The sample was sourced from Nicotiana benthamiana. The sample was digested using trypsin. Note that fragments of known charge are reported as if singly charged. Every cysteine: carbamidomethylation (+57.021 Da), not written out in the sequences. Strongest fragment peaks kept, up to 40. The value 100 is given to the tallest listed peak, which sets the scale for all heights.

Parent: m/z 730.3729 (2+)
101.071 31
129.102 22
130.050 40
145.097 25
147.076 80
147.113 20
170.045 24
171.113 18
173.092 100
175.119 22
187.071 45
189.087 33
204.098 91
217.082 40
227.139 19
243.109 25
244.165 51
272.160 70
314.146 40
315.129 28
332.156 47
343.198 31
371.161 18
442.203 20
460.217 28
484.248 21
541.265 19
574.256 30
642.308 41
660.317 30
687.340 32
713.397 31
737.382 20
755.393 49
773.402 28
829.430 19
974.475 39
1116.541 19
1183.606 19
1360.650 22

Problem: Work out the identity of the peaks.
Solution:
y(1) +Q 147.08
y(2) +G 204.10
y(3) +Q 332.16
y(4) +Q 460.22
y(5) +N 574.26
y(6) +L 687.34
b(2) +TA 173.09
b(3) +V 272.16
b(4) +A 343.20
b(7) +TDT 660.32
b(8) +I 773.40
y(1)-NH3 130.05
y(2)-NH3 187.07
y(3)-H2O 314.15
y(3)-NH3 315.13
y(4)-H2O 442.20
b(6)-H2O 541.27
b(7)-H2O 642.31
b(8)-H2O 755.39
a(2) 145.10
a(3) 244.17
int(AV) 171.11
int(TD-CO) 189.09
int(TD) 217.08
int(NQ) 243.11
int(LNQQ) 484.25
Imm-Q 101.07

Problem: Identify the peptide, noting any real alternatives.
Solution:
1) TAVATDTILNQQGQ	secure

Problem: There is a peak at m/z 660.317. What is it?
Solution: At m/z 660.317: b(7), corresponding to the first 7 residues (TAVATDT), charge 1+.